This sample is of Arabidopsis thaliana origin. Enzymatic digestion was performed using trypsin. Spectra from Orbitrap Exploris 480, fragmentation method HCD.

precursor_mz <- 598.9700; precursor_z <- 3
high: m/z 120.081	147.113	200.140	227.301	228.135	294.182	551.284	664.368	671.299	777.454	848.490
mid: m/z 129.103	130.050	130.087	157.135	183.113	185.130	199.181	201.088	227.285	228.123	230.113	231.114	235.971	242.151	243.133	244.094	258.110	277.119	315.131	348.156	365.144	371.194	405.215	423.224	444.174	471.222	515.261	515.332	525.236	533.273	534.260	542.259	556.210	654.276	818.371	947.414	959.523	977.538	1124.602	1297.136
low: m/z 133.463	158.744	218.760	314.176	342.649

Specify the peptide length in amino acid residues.
Its length is 15 residues.

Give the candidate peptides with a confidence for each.
NLNEAEFEALLQEFK
Match probability: 0.99

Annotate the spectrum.
  120.081 imm F
  664.368 y5
  848.490 y7
  200.140 a2
  551.284 y4
  777.454 y6
  294.182 y2
  228.135 b2
  671.299 b6
  147.113 y1
  534.260 y4-NH3
  405.215 y3-H2O
  277.119 int(EF)
  244.094 int(NE)
  818.371 b7
  471.222 b4
  977.538 y8
  315.131 int(NEA)
  242.151 int(LQ)
  371.194 int(LQE)
  533.273 y4-H2O
  129.103 y1-H2O
  423.224 y3
  258.110 int(QE)
  130.087 y1-NH3
  959.523 y8-H2O
  654.276 b6-NH3
  542.259 b5
  947.414 b8
  201.088 int(EA)
  348.156 int(AEF)
  1124.602 y9
  157.135 int(AL-CO)
  444.174 int(NEAE)
  525.236 b5-NH3
  230.113 int(QE-CO)
  185.130 int(AL)

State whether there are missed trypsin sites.
No, none.

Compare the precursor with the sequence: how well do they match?
The calculated m/z equals 598.9685; accordingly, the error equals +2.6 ppm.